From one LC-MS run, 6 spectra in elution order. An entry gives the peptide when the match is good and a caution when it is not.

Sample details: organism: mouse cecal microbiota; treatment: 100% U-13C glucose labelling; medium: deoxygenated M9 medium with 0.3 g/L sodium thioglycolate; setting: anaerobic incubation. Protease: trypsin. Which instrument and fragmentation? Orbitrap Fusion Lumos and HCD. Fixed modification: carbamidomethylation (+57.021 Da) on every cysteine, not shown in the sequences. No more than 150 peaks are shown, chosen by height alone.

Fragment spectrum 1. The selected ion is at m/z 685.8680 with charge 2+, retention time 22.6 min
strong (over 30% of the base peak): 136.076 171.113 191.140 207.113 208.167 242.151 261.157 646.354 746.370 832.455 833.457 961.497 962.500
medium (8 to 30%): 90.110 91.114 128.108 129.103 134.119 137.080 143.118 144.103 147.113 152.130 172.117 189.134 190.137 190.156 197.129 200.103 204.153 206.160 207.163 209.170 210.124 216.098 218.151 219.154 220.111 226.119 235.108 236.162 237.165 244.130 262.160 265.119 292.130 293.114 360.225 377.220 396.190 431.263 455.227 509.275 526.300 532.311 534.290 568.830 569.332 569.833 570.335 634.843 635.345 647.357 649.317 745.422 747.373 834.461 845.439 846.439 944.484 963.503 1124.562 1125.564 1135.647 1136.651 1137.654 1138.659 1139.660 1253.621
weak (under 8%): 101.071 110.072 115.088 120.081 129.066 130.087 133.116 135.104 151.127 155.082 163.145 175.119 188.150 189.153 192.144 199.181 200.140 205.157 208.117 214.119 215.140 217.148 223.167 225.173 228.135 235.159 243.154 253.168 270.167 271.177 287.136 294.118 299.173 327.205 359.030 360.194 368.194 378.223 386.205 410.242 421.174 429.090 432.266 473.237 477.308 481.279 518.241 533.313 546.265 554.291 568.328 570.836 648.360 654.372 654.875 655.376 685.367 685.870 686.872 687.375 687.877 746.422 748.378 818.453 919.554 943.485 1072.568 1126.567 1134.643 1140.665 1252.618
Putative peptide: AGAVNIVPN[Deamidated]STGAAK
Chance of being right: 0.90
Mods: deamidation on N9
Chemical formula: C58H99N17O21
Residues the ladder does not order: A1-G2, N5-I6, S10-A13
Explained peaks:
147.113: y1
218.151: y2
534.290: y6
649.317: y7
746.370: y8
845.439: y9
1072.568: y11
129.066: b2
200.103: b3
299.173: b4
526.300: b6
129.103: y1-H2O
130.087: y1-NH3
200.140: y2-H2O
271.177: y3-H2O
396.190: b5-NH3
509.275: b6-NH3
101.071: a2
685.870: precursor 2+
747.373: y8 isotope
748.378: y8 2nd isotope
846.439: y9 isotope

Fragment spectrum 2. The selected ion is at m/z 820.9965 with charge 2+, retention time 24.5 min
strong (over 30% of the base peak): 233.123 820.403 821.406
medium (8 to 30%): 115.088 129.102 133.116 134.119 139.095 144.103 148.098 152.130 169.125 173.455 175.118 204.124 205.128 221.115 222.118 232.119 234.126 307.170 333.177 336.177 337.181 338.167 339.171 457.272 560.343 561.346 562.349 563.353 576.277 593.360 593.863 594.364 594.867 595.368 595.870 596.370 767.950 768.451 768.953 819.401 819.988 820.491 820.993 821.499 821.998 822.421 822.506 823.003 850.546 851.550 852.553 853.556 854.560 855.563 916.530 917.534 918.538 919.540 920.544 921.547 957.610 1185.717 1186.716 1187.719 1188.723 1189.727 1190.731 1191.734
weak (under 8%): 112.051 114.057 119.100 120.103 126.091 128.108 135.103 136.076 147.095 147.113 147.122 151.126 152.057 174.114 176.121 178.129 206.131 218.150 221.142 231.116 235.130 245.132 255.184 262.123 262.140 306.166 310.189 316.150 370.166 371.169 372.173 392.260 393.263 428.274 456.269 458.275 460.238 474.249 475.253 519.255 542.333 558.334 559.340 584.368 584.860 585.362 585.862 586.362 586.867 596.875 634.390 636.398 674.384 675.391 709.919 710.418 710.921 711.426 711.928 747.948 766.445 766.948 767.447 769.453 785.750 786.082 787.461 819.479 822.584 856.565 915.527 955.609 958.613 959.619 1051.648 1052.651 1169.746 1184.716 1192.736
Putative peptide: unassigned

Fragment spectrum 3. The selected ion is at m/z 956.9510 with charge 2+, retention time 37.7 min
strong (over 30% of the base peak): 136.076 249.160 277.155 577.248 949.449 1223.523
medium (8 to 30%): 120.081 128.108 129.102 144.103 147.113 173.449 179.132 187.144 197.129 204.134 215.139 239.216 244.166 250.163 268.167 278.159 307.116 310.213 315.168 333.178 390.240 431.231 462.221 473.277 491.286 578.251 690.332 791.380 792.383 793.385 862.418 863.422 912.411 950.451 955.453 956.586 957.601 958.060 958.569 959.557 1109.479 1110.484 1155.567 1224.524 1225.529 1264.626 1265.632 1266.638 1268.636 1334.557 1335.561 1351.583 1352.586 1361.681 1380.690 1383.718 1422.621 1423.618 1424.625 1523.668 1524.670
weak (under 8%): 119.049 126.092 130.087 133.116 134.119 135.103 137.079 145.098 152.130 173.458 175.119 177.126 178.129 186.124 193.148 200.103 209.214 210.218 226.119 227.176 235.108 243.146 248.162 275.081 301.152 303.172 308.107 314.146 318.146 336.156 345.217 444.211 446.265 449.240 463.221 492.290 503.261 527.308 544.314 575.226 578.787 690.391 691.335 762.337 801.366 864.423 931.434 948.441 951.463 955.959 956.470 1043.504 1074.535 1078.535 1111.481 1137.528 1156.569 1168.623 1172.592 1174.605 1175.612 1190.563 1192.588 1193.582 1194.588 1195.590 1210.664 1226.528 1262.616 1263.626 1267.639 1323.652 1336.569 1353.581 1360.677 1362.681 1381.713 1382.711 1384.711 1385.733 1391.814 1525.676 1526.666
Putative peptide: unassigned

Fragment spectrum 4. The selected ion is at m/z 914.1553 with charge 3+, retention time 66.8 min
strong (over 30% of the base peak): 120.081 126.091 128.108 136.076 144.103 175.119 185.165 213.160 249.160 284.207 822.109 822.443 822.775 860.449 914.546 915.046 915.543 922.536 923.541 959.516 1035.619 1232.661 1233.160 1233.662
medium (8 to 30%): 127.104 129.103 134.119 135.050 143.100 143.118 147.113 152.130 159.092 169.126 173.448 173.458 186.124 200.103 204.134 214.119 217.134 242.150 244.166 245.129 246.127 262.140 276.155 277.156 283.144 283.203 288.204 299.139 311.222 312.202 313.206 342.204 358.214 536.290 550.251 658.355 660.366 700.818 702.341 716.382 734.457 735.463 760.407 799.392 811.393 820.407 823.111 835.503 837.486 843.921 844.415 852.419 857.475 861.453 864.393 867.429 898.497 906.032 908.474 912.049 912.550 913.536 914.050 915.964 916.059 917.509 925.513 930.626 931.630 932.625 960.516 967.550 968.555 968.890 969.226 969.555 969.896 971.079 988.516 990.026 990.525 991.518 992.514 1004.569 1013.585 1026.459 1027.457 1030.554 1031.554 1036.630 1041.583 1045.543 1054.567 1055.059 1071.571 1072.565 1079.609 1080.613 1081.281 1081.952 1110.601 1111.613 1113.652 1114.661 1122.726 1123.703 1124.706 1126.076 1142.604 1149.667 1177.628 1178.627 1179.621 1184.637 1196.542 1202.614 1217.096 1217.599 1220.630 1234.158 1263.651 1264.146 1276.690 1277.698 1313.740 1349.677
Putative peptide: IVEFEEKPMVAQSNTISTGIYIIR as its M+2 isotope
Chance of being right: 0.90
Mods: none
Chemical formula: C123H200N30O38S
Residues the ladder does not order: I1-V2, F4-V10, A11-T15, G19-I22
Explained peaks:
175.119: y1
288.204: y2
734.457: y6
835.503: y7
922.536: y8
1035.619: y9
1263.651: y22 2+
213.160: b2
342.204: b3
1202.614: b10
852.419: b15 2+
660.366: y12-H2O 2+
760.407: y14-NH3 2+
185.165: a2
120.081: F immonium
136.076: Y immonium
735.463: y6 isotope
923.541: y8 isotope
1036.630: y9 isotope
1264.146: y22 2+ isotope

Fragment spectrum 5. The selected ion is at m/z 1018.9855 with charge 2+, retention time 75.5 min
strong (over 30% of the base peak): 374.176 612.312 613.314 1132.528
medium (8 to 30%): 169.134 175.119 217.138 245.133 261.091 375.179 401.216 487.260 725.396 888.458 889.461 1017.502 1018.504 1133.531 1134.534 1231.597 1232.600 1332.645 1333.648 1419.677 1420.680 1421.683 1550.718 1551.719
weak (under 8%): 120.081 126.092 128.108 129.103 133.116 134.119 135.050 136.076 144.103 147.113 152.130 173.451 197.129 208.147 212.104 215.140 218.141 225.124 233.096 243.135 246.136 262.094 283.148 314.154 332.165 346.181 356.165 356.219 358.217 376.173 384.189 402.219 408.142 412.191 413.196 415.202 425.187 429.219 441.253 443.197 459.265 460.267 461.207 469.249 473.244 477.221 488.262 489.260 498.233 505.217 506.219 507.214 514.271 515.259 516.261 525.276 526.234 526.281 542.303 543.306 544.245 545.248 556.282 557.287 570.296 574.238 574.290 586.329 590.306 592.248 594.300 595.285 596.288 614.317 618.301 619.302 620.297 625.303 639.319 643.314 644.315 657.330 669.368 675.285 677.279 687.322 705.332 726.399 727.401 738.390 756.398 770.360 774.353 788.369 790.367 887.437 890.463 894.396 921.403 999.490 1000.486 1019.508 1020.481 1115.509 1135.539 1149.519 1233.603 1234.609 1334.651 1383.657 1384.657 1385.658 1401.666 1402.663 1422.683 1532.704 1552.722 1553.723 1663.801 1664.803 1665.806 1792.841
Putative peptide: unassigned

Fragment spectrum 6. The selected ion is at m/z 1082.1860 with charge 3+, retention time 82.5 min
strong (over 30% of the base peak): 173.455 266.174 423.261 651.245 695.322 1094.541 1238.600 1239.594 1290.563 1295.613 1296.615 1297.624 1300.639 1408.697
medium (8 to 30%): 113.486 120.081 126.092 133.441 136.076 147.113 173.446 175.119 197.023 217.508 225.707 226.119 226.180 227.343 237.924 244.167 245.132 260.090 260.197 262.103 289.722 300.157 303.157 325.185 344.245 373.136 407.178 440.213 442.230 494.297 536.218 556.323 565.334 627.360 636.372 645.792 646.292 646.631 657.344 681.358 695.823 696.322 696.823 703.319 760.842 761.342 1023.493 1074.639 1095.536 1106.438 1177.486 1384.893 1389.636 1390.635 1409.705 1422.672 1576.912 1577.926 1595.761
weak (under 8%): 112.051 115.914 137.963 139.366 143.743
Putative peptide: MFQEDPQTEAIVM[Oxidation]IGEIGGSAEEEAAAYIK as its M+1 isotope
Chance of being right: 0.90
Mods: oxidation on M13
Chemical formula: C140H219N33O51S2
Residues the ladder does not order: M1-Q3, P6-E9, M13-E16, G19-S20
Explained peaks:
147.113: y1
260.197: y2
423.261: y3
494.297: y4
565.334: y5
636.372: y6
1023.493: y9
1094.541: y10
1238.600: y12
1295.613: y13
1408.697: y14
407.178: b3
536.218: b4
651.245: b5
1106.438: b9
1177.486: b10
1290.563: b11
1389.636: b12
300.157: IGE internal
373.136: QED internal
120.081: F immonium
136.076: Y immonium
1095.536: y10 isotope
1239.594: y12 isotope
1296.615: y13 isotope
1297.624: y13 2nd isotope
1390.635: b12 isotope
1409.705: y14 isotope